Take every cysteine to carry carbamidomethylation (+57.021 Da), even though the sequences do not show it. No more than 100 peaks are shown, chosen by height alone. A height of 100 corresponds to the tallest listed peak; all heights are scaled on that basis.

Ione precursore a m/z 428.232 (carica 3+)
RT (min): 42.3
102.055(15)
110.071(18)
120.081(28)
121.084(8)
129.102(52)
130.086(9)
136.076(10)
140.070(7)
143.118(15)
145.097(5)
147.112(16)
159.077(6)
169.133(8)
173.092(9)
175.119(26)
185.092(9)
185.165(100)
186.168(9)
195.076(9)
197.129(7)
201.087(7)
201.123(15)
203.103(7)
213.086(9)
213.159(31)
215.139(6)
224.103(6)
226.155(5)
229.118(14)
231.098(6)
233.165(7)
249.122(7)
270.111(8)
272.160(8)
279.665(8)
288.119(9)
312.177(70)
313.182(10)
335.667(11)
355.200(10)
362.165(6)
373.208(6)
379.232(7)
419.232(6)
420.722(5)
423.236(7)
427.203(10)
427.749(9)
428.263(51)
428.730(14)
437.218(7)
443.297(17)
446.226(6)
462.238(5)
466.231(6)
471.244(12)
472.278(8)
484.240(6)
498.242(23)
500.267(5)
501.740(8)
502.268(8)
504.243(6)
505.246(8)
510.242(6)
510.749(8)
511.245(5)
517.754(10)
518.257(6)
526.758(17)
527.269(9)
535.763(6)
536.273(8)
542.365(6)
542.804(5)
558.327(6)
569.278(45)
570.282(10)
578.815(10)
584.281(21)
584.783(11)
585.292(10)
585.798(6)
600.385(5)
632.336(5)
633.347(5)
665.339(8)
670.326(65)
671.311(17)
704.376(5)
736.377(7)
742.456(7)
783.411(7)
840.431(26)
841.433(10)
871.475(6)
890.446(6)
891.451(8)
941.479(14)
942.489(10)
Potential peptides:
1. IVETGLTAADHR, high, 99%
Calculated mass: 1281.6677 Da
Matched intensity: 52%
Cleavages seen: 9 of 11
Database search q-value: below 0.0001
Order not fixed by the main ion series: I1-V2, A9-D10
Peak labels:
175.119	y1
312.177	y2
498.242	y4
569.278	y5
670.326	y6
335.667	y6²⁺
783.411	y7
840.431	y8
420.722	y8²⁺
941.479	y9
471.244	y9²⁺
535.763	y10²⁺
213.159	b2
500.267	b5
462.238	y9-H2O²⁺
526.758	y10-H2O²⁺
185.165	a2
472.278	a5
145.097	int. TA-CO
159.077	int. TG
173.092	int. TA
197.129	int. LT-H2O
201.123	int. VE-CO
203.103	int. ET-CO
213.086	int. ET-H2O
215.139	int. LT
229.118	int. VE
231.098	int. ET
270.111	int. ETG-H2O
272.160	int. TGL
288.119	int. ETG
373.208	int. TGLT
102.055	immonium E
110.071	immonium H
186.168	a2 iso1
313.182	y2 iso1
570.282	y5 iso1
841.433	y8 iso1
942.489	y9 iso1

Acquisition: Enzyme used for proteolysis: trypsin. Spectra from Orbitrap Exploris 480, fragmentation method HCD.